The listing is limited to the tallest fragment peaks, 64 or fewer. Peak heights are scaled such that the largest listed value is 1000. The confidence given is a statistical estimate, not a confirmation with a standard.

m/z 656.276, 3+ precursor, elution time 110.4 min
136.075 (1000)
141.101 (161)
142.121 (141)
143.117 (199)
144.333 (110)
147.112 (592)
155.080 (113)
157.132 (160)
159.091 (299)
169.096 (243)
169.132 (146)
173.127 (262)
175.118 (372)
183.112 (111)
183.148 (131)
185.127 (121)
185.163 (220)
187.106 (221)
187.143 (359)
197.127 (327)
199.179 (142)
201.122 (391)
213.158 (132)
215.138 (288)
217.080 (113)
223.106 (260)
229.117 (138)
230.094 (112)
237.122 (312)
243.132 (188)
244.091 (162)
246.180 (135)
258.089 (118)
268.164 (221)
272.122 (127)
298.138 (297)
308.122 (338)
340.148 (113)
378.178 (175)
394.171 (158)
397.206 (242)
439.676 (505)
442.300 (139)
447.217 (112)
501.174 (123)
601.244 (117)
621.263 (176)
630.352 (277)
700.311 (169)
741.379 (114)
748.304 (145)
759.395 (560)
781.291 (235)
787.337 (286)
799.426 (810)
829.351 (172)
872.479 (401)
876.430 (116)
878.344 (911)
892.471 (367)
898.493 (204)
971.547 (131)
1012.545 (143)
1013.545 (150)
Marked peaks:
imm(Y)	136.08
y1	147.11
y2-NH3	201.12
y3	378.18
y7++	439.68
PC[Carbamidomethyl]NE internal	501.17
y5	621.26
y6	781.29
y7	878.34
Candidate peptides:
1) GC[Carbamidomethyl]TM[Oxidation]YVTLFPC[Carbamidomethyl]NEC[Carbamidomethyl]AK - 90%
Elemental formula: C82H127N21O27S4
Theoretical neutral mass: 1965.8093 Da
Explained intensity: 26%
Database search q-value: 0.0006
Stretches of unproven order: G1-F9, N12-E13, C14-A15
Probable co-eluting peptide: EDLDQVEPAVIEAQNAVK, 3+, precursor 656.67. Ions: y2 246.18, b5 601.24, y6 630.35, b6 700.31, y7 759.40, b7 829.35, y8 872.48, y9 971.55

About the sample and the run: The sample originates from Sparus aurata. The sample: material: skin mucus; treatment: repeated net-handling. The digesting enzyme was trypsin. What were the spectra measured on? Q Exactive.